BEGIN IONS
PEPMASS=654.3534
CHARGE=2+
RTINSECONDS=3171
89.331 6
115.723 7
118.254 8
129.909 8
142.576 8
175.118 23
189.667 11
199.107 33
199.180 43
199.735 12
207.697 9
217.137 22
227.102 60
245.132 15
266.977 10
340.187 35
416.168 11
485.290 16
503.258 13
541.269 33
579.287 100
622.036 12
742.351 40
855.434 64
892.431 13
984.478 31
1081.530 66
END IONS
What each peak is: {"y1+ +R": 175.118, "y5+": 579.287, "y6+ +Y": 742.351, "y7+ +L": 855.434, "y8+ +E": 984.478, "y9+ +P": 1081.530, "y9++": 541.269, "a2+": 199.180, "PE-CO internal": 199.107, "PE internal": 227.102, "IPE internal": 340.187}
Proposed peptide: IIPELYPYGSR
Confidence: high, 99%
Modifications: none; Molecular formula: C62H94N14O17; Error: +0.1 ppm; Explained intensity: 74%; Precursor neutral mass: 1306.692 Da; Order taken from the database: P7-S10

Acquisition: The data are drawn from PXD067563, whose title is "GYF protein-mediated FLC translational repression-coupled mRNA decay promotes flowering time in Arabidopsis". Origin (species): Arabidopsis thaliana. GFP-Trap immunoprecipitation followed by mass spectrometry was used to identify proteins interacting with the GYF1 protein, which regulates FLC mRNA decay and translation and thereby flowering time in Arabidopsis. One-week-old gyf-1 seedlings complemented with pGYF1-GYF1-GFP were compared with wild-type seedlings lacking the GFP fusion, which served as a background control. Experimental condition: material: seedlings; time: 1 week old; genotype: wild type; treatment: GFP-Trap pull-down; extract: GFP-Trap immunoprecipitate, on-bead digest. The protease used was trypsin. The instrument was Orbitrap Eclipse, and the fragmentation method was HCD.